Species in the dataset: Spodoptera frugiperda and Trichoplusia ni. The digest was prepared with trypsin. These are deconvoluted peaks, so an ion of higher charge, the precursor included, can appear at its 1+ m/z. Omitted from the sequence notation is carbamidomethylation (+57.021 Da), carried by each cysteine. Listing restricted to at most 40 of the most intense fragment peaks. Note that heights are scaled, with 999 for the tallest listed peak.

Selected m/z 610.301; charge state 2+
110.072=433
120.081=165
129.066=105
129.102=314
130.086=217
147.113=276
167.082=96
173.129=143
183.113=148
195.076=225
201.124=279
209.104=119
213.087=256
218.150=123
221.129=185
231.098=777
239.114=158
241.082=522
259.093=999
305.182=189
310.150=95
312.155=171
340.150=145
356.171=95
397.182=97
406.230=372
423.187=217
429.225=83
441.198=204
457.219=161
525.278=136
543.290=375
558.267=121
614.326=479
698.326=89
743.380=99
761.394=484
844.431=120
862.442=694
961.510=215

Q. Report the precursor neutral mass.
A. Multiplying (m/z − 1.00728) by 2 gives a neutral mass of 1218.587 Da.

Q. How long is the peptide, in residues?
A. 11 residues in total.

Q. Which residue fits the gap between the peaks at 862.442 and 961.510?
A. Measured gap 99.068 versus residue mass 99.068: a match to valine (V).

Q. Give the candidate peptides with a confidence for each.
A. EEVTFAHTSAK, very high

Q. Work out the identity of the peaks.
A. imm. H (110.072) | imm. F (120.081) | y1-H2O (129.102) | y1-NH3 (130.086) | y1 (147.113) | y2-NH3 (201.124) | internal AH (209.104) | y2 (218.150) | a2 (231.098) | internal HT (239.114) | b2-H2O (241.082) | b2 (259.093) | y3 (305.182) | internal AHT (310.150) | b3-H2O (340.150) | internal FAH (356.171) | internal AHTS (397.182) | y4 (406.230) | b4-H2O (441.198) | internal TFAH (457.219) | y5-H2O (525.278) | y5 (543.290) | y6 (614.326) | y7-H2O (743.380) | y7 (761.394) | y8-H2O (844.431) | y8 (862.442) | y9 (961.510)

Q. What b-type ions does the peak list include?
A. b2.

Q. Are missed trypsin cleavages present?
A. The peptide contains none.

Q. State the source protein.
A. Protein disulfide-isomerase (LOC118272081, A0A9R0D8G2, Spodoptera frugiperda), residues 177 to 187 (not unique: other genes encoding it, 1).

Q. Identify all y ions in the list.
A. y1, y2, y3, y4, y5, y6, y7, y8 and y9.